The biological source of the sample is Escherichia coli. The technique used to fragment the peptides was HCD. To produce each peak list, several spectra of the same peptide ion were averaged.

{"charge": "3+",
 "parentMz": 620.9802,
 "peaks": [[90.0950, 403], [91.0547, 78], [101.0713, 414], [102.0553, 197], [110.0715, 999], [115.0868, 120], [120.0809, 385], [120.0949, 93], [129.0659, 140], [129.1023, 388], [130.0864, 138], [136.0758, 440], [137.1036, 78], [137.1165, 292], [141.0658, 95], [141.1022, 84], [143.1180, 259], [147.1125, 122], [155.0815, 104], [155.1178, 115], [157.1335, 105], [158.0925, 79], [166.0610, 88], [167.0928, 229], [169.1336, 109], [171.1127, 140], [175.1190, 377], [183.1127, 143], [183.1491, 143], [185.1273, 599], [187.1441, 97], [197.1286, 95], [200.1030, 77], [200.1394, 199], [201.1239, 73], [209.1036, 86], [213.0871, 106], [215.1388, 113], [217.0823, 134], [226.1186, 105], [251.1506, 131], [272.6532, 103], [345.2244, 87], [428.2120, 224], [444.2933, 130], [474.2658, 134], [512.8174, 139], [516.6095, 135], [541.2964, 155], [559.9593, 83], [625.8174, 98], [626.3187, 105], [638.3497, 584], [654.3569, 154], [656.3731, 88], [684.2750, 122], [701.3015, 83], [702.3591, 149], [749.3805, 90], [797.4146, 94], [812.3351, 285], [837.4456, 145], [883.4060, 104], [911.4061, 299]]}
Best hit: TC(cam)IHGDQVLAQPLGADR(+10) (confidence 98%)
PTMs: carbamidomethylation on C2 and a heavy SILAC label on R17; Elemental formula: C71[13C]6H127N21[15N]4O26S; Calculated monoisotopic mass: 1859.9187 Da; Source protein: Ribonuclease R (rnr, P21499); Protein's organism: Escherichia coli; Order not fixed by the main ion series: T1-D6, A10-Q11, G14-D16
Peak annotations: 185.1273 = y1, 428.2120 = y4, 541.2964 = y5, 638.3497 = y6, 837.4456 = y8, 684.2750 = b6, 812.3351 = b7, 911.4061 = b8, 749.3805 = y7-NH3, 883.4060 = a8, 101.0713 = immonium Q, 110.0715 = immonium H